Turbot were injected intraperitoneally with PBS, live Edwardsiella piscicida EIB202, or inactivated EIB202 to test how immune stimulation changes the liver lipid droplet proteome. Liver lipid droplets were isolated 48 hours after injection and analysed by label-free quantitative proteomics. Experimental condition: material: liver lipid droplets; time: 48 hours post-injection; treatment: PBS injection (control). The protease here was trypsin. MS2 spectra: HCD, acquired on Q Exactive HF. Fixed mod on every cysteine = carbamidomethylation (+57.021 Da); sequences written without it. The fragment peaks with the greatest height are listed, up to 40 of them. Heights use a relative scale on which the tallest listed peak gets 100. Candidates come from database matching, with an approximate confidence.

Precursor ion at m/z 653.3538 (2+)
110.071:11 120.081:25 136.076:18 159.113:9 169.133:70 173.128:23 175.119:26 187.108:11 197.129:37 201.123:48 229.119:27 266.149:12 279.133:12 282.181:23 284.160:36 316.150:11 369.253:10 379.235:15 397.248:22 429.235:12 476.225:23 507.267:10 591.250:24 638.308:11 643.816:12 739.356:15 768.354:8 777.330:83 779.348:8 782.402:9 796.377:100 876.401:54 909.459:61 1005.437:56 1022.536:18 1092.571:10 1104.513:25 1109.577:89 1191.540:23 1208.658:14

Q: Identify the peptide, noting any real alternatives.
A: PVSLLGTMAFGGR, probability 99%

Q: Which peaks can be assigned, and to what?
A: y1 (175.119); y5 (507.267); y6 (638.308); y7 (739.356); y8 (796.377); y9 (909.459); y10 (1022.536); y11 (1109.577); b2 (197.129); b3 (284.160); b4 (397.248); y8-NH3 (779.348); b3-H2O (266.149); b4-H2O (379.235); a2 (169.133); internal VS-CO (159.113); internal SL-CO (173.128); internal VS (187.108); internal SL (201.123); immonium F (120.081)

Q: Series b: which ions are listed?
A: b2, b3 and b4.

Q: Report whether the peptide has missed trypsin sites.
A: It has none.

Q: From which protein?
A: Aldo-keto reductase family 7, member A3 (aflatoxin aldehyde reductase) (akr7a3, A0A8D3BNR0), residues 32 to 44 (not unique: other genes encoding it, 1).